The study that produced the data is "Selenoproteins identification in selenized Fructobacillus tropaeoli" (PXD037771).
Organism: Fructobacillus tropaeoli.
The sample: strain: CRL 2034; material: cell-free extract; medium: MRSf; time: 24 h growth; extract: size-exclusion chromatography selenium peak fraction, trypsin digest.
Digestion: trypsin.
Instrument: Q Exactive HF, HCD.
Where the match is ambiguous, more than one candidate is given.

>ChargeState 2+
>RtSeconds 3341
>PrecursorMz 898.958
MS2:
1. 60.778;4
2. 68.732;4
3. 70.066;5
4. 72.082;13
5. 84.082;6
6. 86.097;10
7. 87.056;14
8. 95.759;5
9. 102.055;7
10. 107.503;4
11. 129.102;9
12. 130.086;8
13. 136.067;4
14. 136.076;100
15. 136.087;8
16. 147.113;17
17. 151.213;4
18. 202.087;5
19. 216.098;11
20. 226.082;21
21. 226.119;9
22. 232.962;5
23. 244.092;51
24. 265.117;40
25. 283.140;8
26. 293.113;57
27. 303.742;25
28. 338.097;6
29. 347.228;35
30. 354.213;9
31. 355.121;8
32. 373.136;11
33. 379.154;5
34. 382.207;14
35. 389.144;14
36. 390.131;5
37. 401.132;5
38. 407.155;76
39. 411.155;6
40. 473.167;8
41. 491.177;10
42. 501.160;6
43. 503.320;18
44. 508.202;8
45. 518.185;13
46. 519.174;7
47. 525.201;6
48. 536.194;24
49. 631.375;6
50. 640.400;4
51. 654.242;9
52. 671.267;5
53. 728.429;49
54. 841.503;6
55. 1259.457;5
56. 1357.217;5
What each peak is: 147.113 = y1, 347.228 = y3, 503.320 = y5, 631.375 = y6, 728.429 = y7, 841.503 = y8, 293.113 = b2, 407.155 = b3, 536.194 = b4, 129.102 = y1-H2O, 130.086 = y1-NH3, 389.144 = b3-H2O, 390.131 = b3-NH3, 518.185 = b4-H2O, 519.174 = b4-NH3, 265.117 = a2, 508.202 = a4, 216.098 = internal-EN-CO, 226.082 = internal-EN-H2O, 226.119 = internal-PQ, 244.092 = internal-EN, 283.140 = internal-PQG, 355.121 = internal-ENE-H2O, 373.136 = internal-ENE, 382.207 = internal-PQGV, 70.066 = Imm-P, 72.082 = Imm-V, 84.082 = Imm-K-NH3, 86.097 = Imm-L/I, 87.056 = Imm-N, 102.055 = Imm-E, 136.076 = Imm-Y
Suggested sequence: YENEYVGTLPQGVSLK (99%)
Modifications: none; Cleavages seen: 9 of 15; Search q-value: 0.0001; Precursor neutral mass: 1795.901 Da; Residues whose order the peaks leave open: Y1-E2, Y5-T8, G12-V13, S14-L15